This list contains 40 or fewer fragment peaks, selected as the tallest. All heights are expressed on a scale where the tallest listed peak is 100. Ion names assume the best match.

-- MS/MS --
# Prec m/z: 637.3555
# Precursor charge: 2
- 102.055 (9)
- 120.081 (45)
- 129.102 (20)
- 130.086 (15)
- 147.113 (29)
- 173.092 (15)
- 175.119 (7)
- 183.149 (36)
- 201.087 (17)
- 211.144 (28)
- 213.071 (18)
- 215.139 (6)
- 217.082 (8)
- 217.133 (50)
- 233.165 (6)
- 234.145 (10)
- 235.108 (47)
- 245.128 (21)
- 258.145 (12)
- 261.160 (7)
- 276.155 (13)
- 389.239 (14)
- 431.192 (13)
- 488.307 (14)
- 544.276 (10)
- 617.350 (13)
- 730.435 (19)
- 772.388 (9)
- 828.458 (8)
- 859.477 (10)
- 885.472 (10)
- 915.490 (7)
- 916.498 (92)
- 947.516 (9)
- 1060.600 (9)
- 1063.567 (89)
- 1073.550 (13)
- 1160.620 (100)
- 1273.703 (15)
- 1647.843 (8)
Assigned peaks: 147.11 (y1 +K); 276.16 (y2 +E); 389.24 (y3 +L); 488.31 (y4 +V); 617.35 (y5 +E); 730.44 (y6 +I); 859.48 (y7 +E); 916.50 (y8 +G); 1063.57 (y9 +F); 1160.62 (y10 +P); 211.14 (b2 +LP); 544.28 (b5 +FGE); 885.47 (b8 +IEV); 129.10 (y1-H2O); 130.09 (y1-NH3); 258.15 (y2-H2O); 183.15 (a2); 1273.70 (precursor); 217.13 (int PF-CO); 245.13 (int PF); 431.19 (int PFGE); 102.06 (imm(E)); 120.08 (imm(F))
Sequences that fit:
1) LPFGEIEVLEK [confident]
Modified residues: none
Molecular formula: C60H96N12O18
Calculated mass: 1272.6966 Da
Intensity explained: 77%
Cleavages seen: 10 of 10
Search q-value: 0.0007

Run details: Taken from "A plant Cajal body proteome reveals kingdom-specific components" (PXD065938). The sample was obtained from Nicotiana benthamiana. Sample details: material: leaf; extract: streptavidin-enriched biotinylated proteins; treatment: biotin labelling; method: Q Exactive HF, top7; pooled peak list. Digest: trypsin. Where isotope peaks gave a fragment's charge, it was converted to its singly charged m/z.